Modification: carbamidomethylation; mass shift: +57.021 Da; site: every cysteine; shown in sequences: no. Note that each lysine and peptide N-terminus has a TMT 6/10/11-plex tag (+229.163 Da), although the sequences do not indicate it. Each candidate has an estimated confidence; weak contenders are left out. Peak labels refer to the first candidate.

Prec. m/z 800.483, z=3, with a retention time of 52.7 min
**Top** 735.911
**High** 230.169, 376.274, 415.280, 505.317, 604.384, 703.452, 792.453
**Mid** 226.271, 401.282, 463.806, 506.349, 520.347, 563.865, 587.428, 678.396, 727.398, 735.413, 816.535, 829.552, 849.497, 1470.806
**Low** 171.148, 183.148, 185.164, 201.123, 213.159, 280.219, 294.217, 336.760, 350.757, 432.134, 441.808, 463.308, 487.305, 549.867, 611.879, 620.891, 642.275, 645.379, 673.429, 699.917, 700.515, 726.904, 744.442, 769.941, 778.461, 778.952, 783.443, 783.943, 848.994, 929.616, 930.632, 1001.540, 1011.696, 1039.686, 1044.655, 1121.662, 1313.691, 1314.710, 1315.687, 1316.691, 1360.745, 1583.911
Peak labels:
376.274 y1
505.317 y2
604.384 y3
703.452 y4
816.535 y5
929.616 y6
1044.655 y7
1360.745 y10
587.428 b1
294.217 b1^2
700.515 b2
350.757 b2^2
829.552 b3
415.280 b3^2
463.806 b4^2
1039.686 b5
520.347 b5^2
563.865 b6^2
620.891 b7^2
678.396 b8^2
1470.806 b9
735.911 b9^2
1583.911 b10
792.453 b10^2
848.994 b11^2
487.305 y2-H2O
611.879 b7-H2O^2
726.904 b9-H2O^2
727.398 b9-NH3^2
783.443 b10-H2O^2
783.943 b10-NH3^2
1011.696 a5
185.164 int LV-CO
201.123 int IS
213.159 int LV
432.134 int SNDD
642.275 int PISNDD
230.169 tag ion
849.497 b11^2 iso1
Peptide call: KLEPISNDDLLVVEK
Probability correct: 99%
Modified residues: only the fixed ones | Formula: C100[13C]12H190N21[15N]3O32 | Intensity explained: 83% | Cleavages seen: 14 of 14 | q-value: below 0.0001 | Protein: Myoferlin (MYOF, Q9NZM1) | Protein's organism: Homo sapiens | Order not fixed by the main ion series: none

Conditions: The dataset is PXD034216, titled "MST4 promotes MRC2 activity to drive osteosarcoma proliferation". The sample under study is from Homo sapiens. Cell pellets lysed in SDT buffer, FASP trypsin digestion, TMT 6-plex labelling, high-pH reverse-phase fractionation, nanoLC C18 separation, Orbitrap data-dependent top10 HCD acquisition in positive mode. Conditions of this sample: strain: SaOS-2; material: osteosarcoma cells; tmt mix: MST4 overexpression and empty vector control, three replicates each. The protein sample was treated with trypsin for digestion. For these measurements the instrument was Orbitrap Fusion and fragmentation was done by HCD.